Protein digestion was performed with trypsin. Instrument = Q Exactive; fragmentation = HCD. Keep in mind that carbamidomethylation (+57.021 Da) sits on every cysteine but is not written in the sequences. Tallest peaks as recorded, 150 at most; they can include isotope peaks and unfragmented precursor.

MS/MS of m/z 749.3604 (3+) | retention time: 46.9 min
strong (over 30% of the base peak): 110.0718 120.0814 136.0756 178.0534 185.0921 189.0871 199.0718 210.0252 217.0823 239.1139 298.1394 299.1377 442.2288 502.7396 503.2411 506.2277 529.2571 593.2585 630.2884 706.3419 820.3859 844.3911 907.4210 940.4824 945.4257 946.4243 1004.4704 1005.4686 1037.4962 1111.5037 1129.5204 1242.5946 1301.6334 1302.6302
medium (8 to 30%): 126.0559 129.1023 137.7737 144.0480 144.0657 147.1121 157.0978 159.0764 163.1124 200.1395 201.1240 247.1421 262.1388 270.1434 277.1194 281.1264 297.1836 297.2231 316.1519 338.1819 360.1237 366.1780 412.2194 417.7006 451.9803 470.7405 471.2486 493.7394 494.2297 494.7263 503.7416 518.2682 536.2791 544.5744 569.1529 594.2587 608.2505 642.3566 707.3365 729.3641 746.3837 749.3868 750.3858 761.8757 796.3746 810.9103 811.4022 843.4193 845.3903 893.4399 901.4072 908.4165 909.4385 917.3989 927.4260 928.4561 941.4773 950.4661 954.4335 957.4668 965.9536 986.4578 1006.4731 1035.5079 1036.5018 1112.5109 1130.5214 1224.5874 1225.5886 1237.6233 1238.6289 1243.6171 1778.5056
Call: DTVYEVHTPSLPSNLSPM(+15.99)DK
Assignment confidence: very high
Alternative assignments: -
Mods: oxidation on M18
Monoisotopic mass: 2245.0573 Da
Matched intensity: 69%
Backbone bonds with an ion: 15 of 19
Ion assignments: y1 = 147.1121 | y2 = 262.1388 | y4 = 506.2277 | y5 = 593.2585 | y6 = 706.3419 | y7 = 820.3859 | y8 = 907.4210 | y9 = 1004.4704 | y9++ = 502.7396 | y12 = 1301.6334 | y17++ = 965.9536 | b2 = 217.0823 | b3 = 316.1519 | b5 = 608.2505 | b6 = 707.3365 | b7 = 844.3911 | b8 = 945.4257 | b10 = 1129.5204 | b11 = 1242.5946 | y1-H2O = 129.1023 | y4-CH4SO = 442.2288 | y5-CH4SO = 529.2571 | y8-CH4SO = 843.4193 | y9-H2O = 986.4578 | y9-CH4SO++ = 470.7405 | y9-H2O++ = 493.7394 | y9-NH3++ = 494.2297 | y15-H2O++ = 810.9103 | y15-NH3++ = 811.4022 | y17-NH3++ = 957.4668 | b2-H2O = 199.0718 | b3-H2O = 298.1394 | b8-H2O = 927.4260 | b10-H2O = 1111.5037 | b11-H2O = 1224.5874 | b14-H2O++ = 761.8757 | a2 = 189.0871 | internal PS-CO = 157.0978 | internal PS = 185.0921 | internal TV = 201.1240 | internal HT = 239.1139 | internal VHT = 338.1819 | internal PM(+15.99)D = 360.1237 | internal EVH = 366.1780 | internal LPSN = 412.2194 | H immonium = 110.0718 | Y immonium = 136.0756 | y9++ 13C = 503.2411 | y9++ 13C2 = 503.7416 | y5 13C = 594.2587 | b7 13C = 845.3903 | y8 13C = 908.4165 | b8 13C = 946.4243 | y9 13C = 1005.4686 | y9 13C2 = 1006.4731 | b10-H2O 13C = 1112.5109 | b10 13C = 1130.5214 | b11-H2O 13C = 1225.5886 | y12 13C = 1302.6302